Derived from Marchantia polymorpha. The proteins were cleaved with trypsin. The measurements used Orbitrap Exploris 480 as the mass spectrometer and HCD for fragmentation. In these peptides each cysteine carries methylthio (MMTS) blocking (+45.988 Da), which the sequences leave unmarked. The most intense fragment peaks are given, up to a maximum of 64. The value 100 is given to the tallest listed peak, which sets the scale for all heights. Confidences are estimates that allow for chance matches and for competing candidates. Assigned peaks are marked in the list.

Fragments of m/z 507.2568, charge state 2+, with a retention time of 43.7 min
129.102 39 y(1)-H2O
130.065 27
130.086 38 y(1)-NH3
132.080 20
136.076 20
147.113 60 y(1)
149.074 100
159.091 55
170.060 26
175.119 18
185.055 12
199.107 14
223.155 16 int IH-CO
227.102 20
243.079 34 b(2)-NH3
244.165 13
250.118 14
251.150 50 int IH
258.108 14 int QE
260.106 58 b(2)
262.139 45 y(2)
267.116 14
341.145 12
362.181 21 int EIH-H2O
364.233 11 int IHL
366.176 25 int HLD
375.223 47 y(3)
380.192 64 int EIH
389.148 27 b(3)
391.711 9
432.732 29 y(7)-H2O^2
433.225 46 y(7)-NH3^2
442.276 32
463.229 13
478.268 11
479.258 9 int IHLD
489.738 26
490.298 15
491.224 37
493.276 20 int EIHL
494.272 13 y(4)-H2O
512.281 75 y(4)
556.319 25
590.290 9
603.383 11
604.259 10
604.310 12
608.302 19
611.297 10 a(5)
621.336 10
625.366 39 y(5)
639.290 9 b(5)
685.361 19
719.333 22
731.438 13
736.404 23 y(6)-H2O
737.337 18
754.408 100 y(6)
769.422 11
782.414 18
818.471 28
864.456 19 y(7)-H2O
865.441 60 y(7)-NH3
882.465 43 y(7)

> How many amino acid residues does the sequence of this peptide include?
It contains 8 residues.

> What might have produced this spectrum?
1. MQEIHLDK 0.99